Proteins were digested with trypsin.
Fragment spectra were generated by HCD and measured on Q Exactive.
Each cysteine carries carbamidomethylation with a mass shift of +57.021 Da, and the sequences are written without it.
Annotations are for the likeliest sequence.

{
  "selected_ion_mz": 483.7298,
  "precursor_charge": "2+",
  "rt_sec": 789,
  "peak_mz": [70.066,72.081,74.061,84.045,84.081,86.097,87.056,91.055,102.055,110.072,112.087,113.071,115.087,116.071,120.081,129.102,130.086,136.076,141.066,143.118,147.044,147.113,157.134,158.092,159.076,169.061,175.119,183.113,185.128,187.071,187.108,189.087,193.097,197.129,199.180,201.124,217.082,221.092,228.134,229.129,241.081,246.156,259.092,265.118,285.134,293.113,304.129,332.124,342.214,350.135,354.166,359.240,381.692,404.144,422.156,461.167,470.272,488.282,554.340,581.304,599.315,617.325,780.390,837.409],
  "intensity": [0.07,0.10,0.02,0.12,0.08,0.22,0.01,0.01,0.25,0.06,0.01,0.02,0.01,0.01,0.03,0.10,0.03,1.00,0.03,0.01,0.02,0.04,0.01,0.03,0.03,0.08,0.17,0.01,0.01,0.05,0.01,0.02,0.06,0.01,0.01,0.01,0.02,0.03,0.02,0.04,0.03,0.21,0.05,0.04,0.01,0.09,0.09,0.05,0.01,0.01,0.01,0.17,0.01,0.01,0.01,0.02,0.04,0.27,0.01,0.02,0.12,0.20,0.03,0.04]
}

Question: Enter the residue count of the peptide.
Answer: Its length is 8 residues.

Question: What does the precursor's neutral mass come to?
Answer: Multiplying (m/z − 1.00728) by 2 gives a neutral mass of 965.445 Da.

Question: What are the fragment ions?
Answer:
ion	m/z
y1 +R	175.12
y2 +A	246.16
y3 +I	359.24
y4 +E	488.28
y5 +E	617.33
y6 +Y	780.39
y7 +G	837.41
b2 +EG	187.07
b3 +Y	350.14
y1-NH3	158.09
y2-NH3	229.13
y3-NH3	342.21
y4-H2O	470.27
y5-H2O	599.32
y6-H2O++	381.69
b2-H2O	169.06
b3-H2O	332.12
b4-H2O	461.17
a1	102.06
a2	159.08
internal IA-CO	157.13
internal IA	185.13
internal GY-CO	193.10
internal GY	221.09
internal EE-H2O	241.08
internal EE	259.09
internal YE-CO	265.12
internal YE	293.11
internal YEE-H2O	404.14
internal YEE	422.16
imm(E-H2O)	84.05
imm(L/I)	86.10
imm(R-NH3)	112.09
imm(Y)	136.08

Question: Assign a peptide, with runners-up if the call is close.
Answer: EGYEEIAR, probability 0.99